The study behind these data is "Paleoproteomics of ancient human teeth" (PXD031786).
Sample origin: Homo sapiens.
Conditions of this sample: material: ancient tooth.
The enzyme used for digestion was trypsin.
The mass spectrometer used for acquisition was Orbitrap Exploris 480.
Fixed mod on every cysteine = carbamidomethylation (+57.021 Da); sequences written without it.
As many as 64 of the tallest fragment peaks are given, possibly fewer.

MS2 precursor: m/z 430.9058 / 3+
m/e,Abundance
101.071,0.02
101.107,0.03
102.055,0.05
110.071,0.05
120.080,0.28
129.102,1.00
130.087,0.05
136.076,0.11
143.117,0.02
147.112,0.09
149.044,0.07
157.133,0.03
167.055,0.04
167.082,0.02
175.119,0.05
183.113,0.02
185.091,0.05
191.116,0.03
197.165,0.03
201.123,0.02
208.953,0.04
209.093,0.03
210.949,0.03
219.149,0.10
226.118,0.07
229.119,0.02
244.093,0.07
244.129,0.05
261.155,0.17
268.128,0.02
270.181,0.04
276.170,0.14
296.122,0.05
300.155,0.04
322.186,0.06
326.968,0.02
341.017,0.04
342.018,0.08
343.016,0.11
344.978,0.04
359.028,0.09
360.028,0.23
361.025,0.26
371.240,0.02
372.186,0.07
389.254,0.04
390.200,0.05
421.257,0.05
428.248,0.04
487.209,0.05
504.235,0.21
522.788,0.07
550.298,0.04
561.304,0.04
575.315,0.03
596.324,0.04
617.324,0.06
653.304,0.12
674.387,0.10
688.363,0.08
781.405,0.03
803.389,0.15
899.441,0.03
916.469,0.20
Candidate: VFKIDALNENK
P(correct): 99%
Not ruled out: none
PTMs: none | Calculated mass: 1289.6980 Da | Intensity explained: 56% | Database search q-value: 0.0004 | From protein: Beta-lactoglobulin (LGB, P02754) | Protein positions: 97-107 | Taxon: Bos taurus | Neutral mass: 1289.696 Da | Residues whose order the peaks leave open: none
Peak annotations:
147.112 y1+ +K
261.155 y2+ +N
390.200 y3+ +E
504.235 y4+ +N
617.324 y5+ +L
688.363 y6+ +A
803.389 y7+ +D
916.469 y8+ +I
522.788 y9++ +K
596.324 y10++ +F
674.387 b6+
129.102 y1-H2O+
130.087 y1-NH3+
244.129 y2-NH3+
372.186 y3-H2O+
487.209 y4-NH3+
899.441 y8-NH3+
219.149 a2+
300.155 internal IDA
389.254 internal FKI
428.248 internal KIDA
101.107 imm(K)
102.055 imm(E)
120.080 imm(F)